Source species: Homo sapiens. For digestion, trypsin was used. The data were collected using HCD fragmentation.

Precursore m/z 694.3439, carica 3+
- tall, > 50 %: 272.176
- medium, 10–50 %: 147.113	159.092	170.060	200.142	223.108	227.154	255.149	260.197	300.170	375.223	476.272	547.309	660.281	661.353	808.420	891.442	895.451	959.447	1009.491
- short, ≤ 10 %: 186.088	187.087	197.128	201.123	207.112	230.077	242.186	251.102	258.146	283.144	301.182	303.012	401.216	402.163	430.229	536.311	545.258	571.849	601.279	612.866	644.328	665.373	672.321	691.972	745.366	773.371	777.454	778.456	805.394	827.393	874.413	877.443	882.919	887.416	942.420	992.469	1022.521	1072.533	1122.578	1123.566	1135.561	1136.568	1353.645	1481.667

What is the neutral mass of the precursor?
2080.010 Da [(m/z − 1.00728) × 3].

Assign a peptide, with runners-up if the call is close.
WITAKEDDLNSFNATDLK - near certain, 99%

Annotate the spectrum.
- 147.11: y1
- 260.20: y2
- 375.22: y3
- 476.27: y4
- 547.31: y5
- 661.35: y6
- 808.42: y7
- 895.45: y8
- 1009.49: y9
- 1122.58: y10
- 1481.67: y13
- 805.39: y14(2+)
- 300.17: b2
- 401.22: b3
- 959.45: b8
- 1072.53: b9
- 242.19: y2-H2O
- 644.33: y6-NH3
- 877.44: y8-H2O
- 992.47: y9-NH3
- 882.92: y16-NH3(2+)
- 827.39: b7-NH3
- 942.42: b8-NH3
- 272.18: a2
- 186.09: int(NA)
- 258.15: int(KE)
- 402.16: int(NATD)
- 430.23: int(TAKE)
- 159.09: immonium W

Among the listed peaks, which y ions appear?
y1, y2, y3, y4, y5, y6, y7, y8, y9, y10, y13 and y14.